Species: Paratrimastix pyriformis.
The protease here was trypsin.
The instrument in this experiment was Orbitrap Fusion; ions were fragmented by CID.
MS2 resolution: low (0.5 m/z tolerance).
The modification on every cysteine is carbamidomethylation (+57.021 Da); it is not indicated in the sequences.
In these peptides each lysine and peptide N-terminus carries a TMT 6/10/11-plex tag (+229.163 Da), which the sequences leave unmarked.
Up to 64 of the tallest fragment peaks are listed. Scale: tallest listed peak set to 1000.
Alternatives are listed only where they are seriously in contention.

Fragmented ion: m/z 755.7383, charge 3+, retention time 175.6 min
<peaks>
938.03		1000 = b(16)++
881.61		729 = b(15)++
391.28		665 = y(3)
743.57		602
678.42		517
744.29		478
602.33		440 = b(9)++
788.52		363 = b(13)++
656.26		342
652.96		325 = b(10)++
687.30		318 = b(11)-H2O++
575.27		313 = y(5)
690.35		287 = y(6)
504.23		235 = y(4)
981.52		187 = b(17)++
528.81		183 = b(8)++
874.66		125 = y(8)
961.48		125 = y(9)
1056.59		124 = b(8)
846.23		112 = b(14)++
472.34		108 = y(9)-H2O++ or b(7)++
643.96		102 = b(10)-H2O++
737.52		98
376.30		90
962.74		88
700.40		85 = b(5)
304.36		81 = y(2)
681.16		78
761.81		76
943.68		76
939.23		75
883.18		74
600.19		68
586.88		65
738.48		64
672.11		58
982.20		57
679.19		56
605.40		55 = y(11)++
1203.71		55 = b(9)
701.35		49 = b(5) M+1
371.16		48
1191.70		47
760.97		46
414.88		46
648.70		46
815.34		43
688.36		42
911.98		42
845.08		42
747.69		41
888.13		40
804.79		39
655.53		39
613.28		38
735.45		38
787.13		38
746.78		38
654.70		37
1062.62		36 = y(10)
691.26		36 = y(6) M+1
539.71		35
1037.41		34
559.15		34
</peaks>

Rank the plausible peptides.
SNVGINELFTSIADAISER
P(correct): 99%
Next best: none close

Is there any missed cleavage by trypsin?
Count: 0.

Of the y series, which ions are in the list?
y2, y3, y4, y5, y6, y8, y9, y10 and y11.